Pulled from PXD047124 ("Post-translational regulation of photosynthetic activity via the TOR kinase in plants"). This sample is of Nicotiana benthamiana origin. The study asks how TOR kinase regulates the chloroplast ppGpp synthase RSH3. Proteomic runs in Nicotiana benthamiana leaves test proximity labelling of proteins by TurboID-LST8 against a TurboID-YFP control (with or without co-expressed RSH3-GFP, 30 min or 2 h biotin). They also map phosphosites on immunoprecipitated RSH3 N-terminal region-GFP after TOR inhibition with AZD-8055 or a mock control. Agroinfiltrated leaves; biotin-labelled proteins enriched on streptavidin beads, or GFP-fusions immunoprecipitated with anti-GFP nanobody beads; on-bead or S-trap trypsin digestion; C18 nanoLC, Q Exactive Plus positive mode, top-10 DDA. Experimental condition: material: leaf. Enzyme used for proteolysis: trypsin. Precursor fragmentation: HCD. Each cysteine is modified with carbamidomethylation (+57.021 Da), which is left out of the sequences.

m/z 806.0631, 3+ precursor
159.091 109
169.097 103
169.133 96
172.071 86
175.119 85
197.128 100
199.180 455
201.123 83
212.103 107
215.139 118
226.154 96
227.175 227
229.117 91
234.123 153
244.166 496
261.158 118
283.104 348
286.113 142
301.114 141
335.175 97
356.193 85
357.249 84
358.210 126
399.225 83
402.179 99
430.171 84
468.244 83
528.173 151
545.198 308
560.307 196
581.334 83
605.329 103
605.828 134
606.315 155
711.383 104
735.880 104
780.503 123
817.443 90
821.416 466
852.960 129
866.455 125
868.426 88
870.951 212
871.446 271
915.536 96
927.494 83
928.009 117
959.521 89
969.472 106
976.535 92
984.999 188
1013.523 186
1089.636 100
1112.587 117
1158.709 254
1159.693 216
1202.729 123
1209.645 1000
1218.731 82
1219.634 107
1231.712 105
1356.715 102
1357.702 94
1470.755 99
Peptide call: EGNFDLVGNNFPVFFIRDGMK (0.99)
Molecular formula: C111H162N28O31S | Bonds covered: 12 of 20 | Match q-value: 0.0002 | Measured neutral mass: 2415.167 Da | Order not shown by the fragments: E1-N3, G8-N9, F15-D18, G19-K21
Fragment ions:
159.091 109 = ?
169.097 103 = ?
169.133 96 = ?
172.071 86 = ?
175.119 85 = ?
197.128 100 = ?
199.180 455 = ?
201.123 83 = ?
212.103 107 = ?
215.139 118 = ?
226.154 96 = ?
227.175 227 = ?
229.117 91 = ?
234.123 153 = ?
244.166 496 = ?
261.158 118 = ?
283.104 348 = b3-H2O
286.113 142 = internal-GNN
301.114 141 = b3
335.175 97 = y3
356.193 85 = ?
357.249 84 = ?
358.210 126 = ?
399.225 83 = ?
402.179 99 = ?
430.171 84 = b4-H2O
468.244 83 = ?
528.173 151 = ?
545.198 308 = b5-H2O
560.307 196 = ?
581.334 83 = ?
605.329 103 = y10++
605.828 134 = y10++ iso1
606.315 155 = ?
711.383 104 = ?
735.880 104 = y12++
780.503 123 = ?
817.443 90 = ?
821.416 466 = y14++
852.960 129 = ?
866.455 125 = y7
868.426 88 = ?
870.951 212 = y15++
871.446 271 = y15++ iso1
915.536 96 = ?
927.494 83 = y16++
928.009 117 = ?
959.521 89 = ?
969.472 106 = ?
976.535 92 = ?
984.999 188 = y17++
1013.523 186 = y8
1089.636 100 = ?
1112.587 117 = y9
1158.709 254 = ?
1159.693 216 = ?
1202.729 123 = ?
1209.645 1000 = y10
1218.731 82 = ?
1219.634 107 = ?
1231.712 105 = ?
1356.715 102 = y11
1357.702 94 = ?
1470.755 99 = y12